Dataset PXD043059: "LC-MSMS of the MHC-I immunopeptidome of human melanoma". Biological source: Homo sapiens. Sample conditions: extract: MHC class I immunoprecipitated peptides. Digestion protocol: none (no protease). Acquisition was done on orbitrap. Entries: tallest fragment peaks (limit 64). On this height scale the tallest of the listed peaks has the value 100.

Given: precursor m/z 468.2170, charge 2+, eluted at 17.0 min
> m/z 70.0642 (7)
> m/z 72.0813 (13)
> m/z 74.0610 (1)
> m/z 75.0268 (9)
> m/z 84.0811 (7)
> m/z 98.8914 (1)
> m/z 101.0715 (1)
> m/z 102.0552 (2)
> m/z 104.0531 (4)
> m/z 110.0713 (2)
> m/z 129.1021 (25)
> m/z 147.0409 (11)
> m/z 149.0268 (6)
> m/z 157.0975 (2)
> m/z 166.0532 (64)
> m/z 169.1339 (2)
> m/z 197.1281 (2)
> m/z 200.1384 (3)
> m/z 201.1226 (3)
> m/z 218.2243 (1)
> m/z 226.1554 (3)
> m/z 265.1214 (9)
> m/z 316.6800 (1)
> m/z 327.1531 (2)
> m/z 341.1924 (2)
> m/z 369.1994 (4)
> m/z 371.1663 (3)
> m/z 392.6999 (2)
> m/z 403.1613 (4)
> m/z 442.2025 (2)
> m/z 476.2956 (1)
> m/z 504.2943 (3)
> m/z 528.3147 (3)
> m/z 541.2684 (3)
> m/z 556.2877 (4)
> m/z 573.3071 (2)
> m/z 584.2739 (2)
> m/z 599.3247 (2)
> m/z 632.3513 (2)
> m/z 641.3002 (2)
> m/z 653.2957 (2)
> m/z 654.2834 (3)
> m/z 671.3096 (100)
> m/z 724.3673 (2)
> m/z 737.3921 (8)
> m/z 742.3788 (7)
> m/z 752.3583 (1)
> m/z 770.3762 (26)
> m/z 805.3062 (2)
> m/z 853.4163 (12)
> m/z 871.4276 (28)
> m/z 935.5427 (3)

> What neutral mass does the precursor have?
Neutral mass = 2 × (m/z − 1.00728) = 934.419 Da.

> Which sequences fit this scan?
SPRQSDVM(ox) - confident

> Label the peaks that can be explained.
671.3096	b6+
166.0532	y1+
770.3762	b7+
72.0813	V immonium
265.1214	y2+
742.3788	a7+
70.0642	P immonium
104.0531	M immonium
556.2877	b5+
201.1226	y2-CH4SO+
654.2834	b6-NH3+
584.2739	internal PRQSD
157.0975	a2+
653.2957	b6-H2O+
341.1924	b3+
102.0552	y1-CH4SO+
327.1531	b6-H2O++
101.0715	Q immonium

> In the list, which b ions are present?
b3, b5, b6 and b7.

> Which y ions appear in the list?
y1 and y2.